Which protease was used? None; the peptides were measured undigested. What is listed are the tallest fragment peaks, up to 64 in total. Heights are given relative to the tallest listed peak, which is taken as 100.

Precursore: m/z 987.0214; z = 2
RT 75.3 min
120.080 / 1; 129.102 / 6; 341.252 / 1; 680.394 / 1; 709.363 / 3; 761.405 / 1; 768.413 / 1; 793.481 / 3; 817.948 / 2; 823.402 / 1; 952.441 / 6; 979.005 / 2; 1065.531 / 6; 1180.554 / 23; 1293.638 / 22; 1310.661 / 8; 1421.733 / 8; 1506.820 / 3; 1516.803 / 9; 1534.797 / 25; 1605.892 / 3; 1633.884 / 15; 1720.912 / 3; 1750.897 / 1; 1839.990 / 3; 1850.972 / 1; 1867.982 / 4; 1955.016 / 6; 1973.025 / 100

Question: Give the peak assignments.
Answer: 680.394 is y6, 793.481 is y7 +L, 709.363 is b6, 823.402 is b7 +N, 952.441 is b8 +E, 1065.531 is b9 +L, 1180.554 is b10 +D, 1293.638 is b11 +L, 1421.733 is b12 +K, 1534.797 is b13 +L, 1633.884 is b14 +V, 1720.912 is b15 +S, 1867.982 is b16 +F, 1516.803 is b13-H2O, 1850.972 is b16-NH3, 1506.820 is a13, 1605.892 is a14, 1839.990 is a16, 1973.025 is p, 341.252 is internal-KLV, 120.080 is immonium F

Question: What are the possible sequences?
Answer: (pyro)-QARQLENELDLKLVSFS (almost certain, 99%)

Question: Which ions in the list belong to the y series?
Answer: y6 and y7.